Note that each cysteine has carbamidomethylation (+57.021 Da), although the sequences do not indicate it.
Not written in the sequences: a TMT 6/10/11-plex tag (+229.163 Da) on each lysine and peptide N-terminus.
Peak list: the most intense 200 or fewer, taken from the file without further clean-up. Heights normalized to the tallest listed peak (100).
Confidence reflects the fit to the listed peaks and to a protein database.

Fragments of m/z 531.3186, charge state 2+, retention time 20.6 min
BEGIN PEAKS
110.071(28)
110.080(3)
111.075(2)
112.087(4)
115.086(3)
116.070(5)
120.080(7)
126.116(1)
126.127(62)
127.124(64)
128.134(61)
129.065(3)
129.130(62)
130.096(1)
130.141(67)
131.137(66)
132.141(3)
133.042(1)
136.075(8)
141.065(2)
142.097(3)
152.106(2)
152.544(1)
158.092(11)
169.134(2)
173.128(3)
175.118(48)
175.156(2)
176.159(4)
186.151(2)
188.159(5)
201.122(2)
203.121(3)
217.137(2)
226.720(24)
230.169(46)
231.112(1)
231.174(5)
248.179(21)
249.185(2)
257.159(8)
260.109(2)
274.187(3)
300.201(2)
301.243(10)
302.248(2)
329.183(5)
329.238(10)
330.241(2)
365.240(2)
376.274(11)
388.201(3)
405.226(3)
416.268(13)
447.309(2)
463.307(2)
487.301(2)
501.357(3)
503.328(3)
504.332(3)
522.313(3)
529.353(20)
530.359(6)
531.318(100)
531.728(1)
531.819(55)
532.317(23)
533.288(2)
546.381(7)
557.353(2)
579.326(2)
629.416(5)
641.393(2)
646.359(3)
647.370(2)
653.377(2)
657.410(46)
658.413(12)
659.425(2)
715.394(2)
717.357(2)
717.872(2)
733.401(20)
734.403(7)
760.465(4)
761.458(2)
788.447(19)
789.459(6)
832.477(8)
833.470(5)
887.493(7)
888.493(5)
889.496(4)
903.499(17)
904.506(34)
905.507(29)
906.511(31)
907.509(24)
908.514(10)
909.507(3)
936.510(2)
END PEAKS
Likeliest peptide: VSLQMVR
Certainty: secure, 99%
Calculated monoisotopic mass: 1060.6266 Da
Matched intensity: 72%
Backbone bonds with an ion: 6 of 6
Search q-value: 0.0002
Protein: DEAD-box ATP-dependent RNA helicase 52 (RH52, Q9M2F9)
Residues: 294-300
Taxon: Arabidopsis thaliana
Precursor neutral mass: 1060.623 Da
Residues whose order the peaks leave open: none
Peak assignments:
175.118,y1
274.187,y2
405.226,y3
533.288,y4
646.359,y5
733.401,y6
329.238,b1
416.268,b2
529.353,b3
657.410,b4
788.447,b5
158.092,y1-NH3
257.159,y2-NH3
388.201,y3-NH3
715.394,y6-H2O
301.243,a1
501.357,a3
629.416,a4
760.465,a5
522.313,prec-H2O(2+)
531.318,prec(2+)
173.128,int. SL-CO
201.122,int. SL
203.121,int. MV-CO
231.112,int. MV
260.109,int. QM
329.183,int. SLQ
112.087,imm(R-NH3)
230.169,tag ion
126.116,reporter
126.127,reporter
127.124,reporter
128.134,reporter
129.130,reporter
130.141,reporter
131.137,reporter
132.141,reporter isotope
231.174,tag ion isotope
302.248,a1 isotope
330.241,b1 isotope
530.359,b3 isotope
531.819,prec(2+) isotope
532.317,prec(2+) 2nd isotope
647.370,y5 isotope
658.413,b4 isotope
659.425,b4 2nd isotope
734.403,y6 isotope
761.458,a5 isotope
789.459,b5 isotope

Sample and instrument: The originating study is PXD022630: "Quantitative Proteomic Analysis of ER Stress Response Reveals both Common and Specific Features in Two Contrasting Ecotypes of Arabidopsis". Organism of origin: Arabidopsis thaliana. Sample conditions: material: whole seedlings. Cleaved with trypsin. Data were collected with HCD fragmentation on Q Exactive.